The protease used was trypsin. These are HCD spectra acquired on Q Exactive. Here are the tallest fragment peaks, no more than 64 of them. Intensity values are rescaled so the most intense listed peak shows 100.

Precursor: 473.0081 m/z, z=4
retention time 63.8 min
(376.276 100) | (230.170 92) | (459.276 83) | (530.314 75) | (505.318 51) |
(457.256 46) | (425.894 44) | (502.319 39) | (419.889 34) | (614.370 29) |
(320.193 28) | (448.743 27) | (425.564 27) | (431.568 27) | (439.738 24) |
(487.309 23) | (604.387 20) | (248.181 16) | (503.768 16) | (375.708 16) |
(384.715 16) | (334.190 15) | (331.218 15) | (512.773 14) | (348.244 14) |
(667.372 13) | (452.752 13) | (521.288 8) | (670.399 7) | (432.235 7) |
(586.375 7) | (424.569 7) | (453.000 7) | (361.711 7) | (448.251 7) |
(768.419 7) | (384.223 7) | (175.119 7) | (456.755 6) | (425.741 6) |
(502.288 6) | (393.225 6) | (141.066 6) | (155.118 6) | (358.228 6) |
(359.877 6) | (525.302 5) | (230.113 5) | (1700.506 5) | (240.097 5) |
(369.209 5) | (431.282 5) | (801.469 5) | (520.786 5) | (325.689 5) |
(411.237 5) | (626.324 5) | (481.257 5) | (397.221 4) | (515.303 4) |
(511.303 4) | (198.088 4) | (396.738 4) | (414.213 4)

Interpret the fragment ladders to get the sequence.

With m/z 473.0081 and charge 4+, the precursor has a neutral mass of 1888.003 Da.

The y ladder begins at 19.018 (water plus a proton) and is read from the C-terminus:
y1 376.276: +357.258 = K(+229.16)
y2 505.318: +129.042 = E
y3 604.387: +99.069 = V
Step from the last y ion to MH+: 1284.62 = a stretch that the mass alone does not identify

b ladder, read from the N-terminal end, beginning with a proton (1.007):
b1 331.218: +330.211 = T with the terminal +229.16
b2 459.276: +128.058 = Q
b3 530.314: +71.038 = A
b4 667.372: +137.058 = H
b5 768.419: +101.047 = T

b 768.419 plus y 604.387 differs from the neutral mass plus two protons by 517.21 = a stretch that the mass alone does not identify

Together the steps give (tmt)-TQAHT[517.21]VEK(tmt), with each open stretch written as its mass.

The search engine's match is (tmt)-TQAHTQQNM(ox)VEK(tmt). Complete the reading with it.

517.21 Da is QQNM(ox), whose residues add up to 517.195.
The whole peptide comes to 1887.988 Da, against 1888.003 measured.

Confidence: 0.90
Ion assignments: 376.276 (y(1)), 505.318 (y(2)), 604.387 (y(3)), 331.218 (b(1)), 459.276 (b(2)), 530.314 (b(3)), 667.372 (b(4)), 334.190 (b(4)++), 768.419 (b(5)), 384.715 (b(5)++), 448.743 (b(6)++), 512.773 (b(7)++), 487.309 (y(2)-H2O), 586.375 (y(3)-H2O), 801.469 (y(5)-CH4SO), 375.708 (b(5)-H2O++), 439.738 (b(6)-H2O++), 503.768 (b(7)-H2O++), 431.282 (a(2)), 502.319 (a(3)), 230.113 (internal TQ), 230.170 (cleaved tag)